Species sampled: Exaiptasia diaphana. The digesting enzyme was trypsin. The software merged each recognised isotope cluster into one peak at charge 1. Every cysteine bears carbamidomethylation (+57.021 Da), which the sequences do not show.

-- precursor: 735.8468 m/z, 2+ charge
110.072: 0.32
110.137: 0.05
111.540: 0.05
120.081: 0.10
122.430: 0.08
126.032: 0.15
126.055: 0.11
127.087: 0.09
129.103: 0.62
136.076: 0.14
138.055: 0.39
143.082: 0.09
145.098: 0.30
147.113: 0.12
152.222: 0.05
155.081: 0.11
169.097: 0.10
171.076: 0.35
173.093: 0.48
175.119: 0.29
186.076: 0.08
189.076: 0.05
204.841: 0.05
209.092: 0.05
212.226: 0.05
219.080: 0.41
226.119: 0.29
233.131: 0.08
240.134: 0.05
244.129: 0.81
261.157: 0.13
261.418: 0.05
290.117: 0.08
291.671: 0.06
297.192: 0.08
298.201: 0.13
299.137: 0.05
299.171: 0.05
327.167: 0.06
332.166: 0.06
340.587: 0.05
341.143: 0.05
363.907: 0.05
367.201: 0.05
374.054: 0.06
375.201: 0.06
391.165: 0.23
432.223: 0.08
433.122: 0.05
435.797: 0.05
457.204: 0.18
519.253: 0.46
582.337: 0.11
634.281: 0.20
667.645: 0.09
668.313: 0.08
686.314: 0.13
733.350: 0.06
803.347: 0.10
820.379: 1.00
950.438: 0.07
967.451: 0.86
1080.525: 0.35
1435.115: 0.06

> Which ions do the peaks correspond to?
imm F 120.081
y_1-H2O 129.103
internal-AA 143.082
a_2 145.098
y_1 147.113
b_2-H2O 155.081
b_2 173.093
internal-AM(+15.99) 219.080
b_3-H2O 226.119
b_3 244.129
y_2 261.157
internal-AAM(+15.99) 290.117
b_4-CH4SO 327.167
internal-AM(+15.99)L 332.166
y_3 375.201
b_4 391.165
y_4 432.223
y_5 519.253
y_6 634.281
y_7 733.350
y_8-NH3 803.347
y_8 820.379
y_9 967.451
y_10 1080.525

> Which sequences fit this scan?
TAAM(+15.99)LFSVDSGNNK [99%]